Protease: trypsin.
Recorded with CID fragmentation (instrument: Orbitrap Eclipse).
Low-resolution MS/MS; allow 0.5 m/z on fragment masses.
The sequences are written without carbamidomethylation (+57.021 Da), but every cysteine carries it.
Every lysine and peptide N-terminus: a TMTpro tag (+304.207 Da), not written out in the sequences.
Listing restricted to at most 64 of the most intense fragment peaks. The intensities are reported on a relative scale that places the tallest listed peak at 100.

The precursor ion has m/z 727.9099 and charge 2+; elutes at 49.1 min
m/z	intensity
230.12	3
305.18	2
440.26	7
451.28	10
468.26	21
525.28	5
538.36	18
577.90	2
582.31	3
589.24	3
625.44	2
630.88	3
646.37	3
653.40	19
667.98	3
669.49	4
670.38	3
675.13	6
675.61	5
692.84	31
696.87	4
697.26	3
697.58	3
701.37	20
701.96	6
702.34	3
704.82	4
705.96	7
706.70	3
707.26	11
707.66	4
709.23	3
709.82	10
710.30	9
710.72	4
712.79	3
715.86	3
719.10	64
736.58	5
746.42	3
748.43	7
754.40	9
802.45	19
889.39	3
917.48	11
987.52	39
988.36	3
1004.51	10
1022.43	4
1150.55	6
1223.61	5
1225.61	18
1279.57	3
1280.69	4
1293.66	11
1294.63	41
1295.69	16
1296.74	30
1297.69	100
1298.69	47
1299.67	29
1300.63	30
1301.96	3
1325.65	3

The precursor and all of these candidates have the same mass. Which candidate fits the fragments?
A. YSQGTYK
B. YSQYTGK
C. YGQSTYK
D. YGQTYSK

D fits best. Matching the b and y ions to the spectrum gives 5 for A, 4 for B, 8 for C and 11 for D.

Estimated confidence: very high, 99%
Peak annotations: 440.26 is a1, 451.28 is y1, 468.26 is b1, 525.28 is b2, 538.36 is y2, 625.44 is a3, 653.40 is b3, 701.37 is y3, 719.10 is precursor-H2O^2+, 754.40 is b4, 802.45 is y4, 917.48 is b5, 987.52 is y6, 988.36 is y6 iso1, 1004.51 is b6